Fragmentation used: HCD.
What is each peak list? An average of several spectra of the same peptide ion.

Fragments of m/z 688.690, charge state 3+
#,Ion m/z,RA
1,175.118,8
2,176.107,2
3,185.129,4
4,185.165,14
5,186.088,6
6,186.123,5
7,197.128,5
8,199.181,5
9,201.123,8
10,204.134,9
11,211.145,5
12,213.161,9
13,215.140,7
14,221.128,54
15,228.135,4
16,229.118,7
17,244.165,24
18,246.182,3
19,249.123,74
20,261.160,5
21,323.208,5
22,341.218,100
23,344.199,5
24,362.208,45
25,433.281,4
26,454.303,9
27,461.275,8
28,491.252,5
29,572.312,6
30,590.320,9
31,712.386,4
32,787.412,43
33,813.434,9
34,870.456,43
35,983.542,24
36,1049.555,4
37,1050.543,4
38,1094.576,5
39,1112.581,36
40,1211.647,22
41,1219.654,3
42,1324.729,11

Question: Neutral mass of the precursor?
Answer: 2063.048 Da, found by subtracting 1.00728 from the m/z and multiplying the difference by 3.

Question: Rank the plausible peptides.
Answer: M(+15.99)SEKTFLVEIGTEELPPK
Reliability: confident

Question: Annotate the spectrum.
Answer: {"244.165": "y_2", "341.218": "y_3", "454.303": "y_4", "712.386": "y_6", "813.434": "y_7", "870.456": "y_8", "983.542": "y_9", "1112.581": "y_10", "1211.647": "y_11", "1324.729": "y_12", "323.208": "y_3-H2O", "1094.576": "y_10-H2O", "185.165": "internal LV-CO", "201.123": "internal VE-CO", "211.145": "internal LP", "213.161": "internal LV", "221.128": "internal TF-CO", "229.118": "internal VE", "249.123": "internal TF", "261.160": "internal FL", "344.199": "internal TFL-H2O", "362.208": "internal TFL", "461.275": "internal TFLV"}

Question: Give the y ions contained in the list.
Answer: y2, y3, y4, y6, y7, y8, y9, y10, y11 and y12.

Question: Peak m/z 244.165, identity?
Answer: mz=244.165; ion=y_2; description=the last 2 residues (PK), charge 1+

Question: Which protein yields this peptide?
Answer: Glycine--tRNA ligase beta subunit (glyS, P00961), residues 1 to 18.